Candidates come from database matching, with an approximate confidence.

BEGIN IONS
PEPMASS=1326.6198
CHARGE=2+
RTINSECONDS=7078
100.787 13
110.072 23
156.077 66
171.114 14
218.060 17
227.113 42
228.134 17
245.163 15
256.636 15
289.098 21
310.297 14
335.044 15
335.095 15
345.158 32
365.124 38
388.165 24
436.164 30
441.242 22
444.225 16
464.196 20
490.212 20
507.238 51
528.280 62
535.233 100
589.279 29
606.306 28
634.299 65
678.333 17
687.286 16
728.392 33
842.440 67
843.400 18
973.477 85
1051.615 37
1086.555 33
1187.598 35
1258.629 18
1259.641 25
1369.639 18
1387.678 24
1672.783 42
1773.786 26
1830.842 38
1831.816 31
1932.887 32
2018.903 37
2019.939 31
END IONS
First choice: VAGC(+57.02)FVSTGTGGGNEATIMNSLSTLAH
Match confidence: 0.99
Mods: carbamidomethylation on C4; Formula: C110H178N32O40S2; Precursor mass error: -2.6 ppm; Explained intensity: 70%; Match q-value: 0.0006; Peptide ends: one end was not made by the enzyme
Peak identities:
  535.233 b5
  973.477 y9
  842.440 y8
  156.077 y1
  634.299 b6
  528.280 y5
  507.238 a5
  227.113 y2
  1672.783 y17
  1830.842 y19
  365.124 int GC(+57.02)F
  1187.598 y11
  1086.555 y10
  728.392 y7
  436.164 int AGC(+57.02)F
  606.306 a6
  1259.641 y12 isotope
  388.165 b4
  1387.678 y13
  110.072 H immonium
  441.242 y4
  289.098 int AGC(+57.02)
  464.196 int GC(+57.02)FV
  1258.629 y12
  218.060 int GC(+57.02)
  228.134 b3
  171.114 b2

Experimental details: Protein digestion was performed with trypsin. The technique used to fragment the peptides was HCD.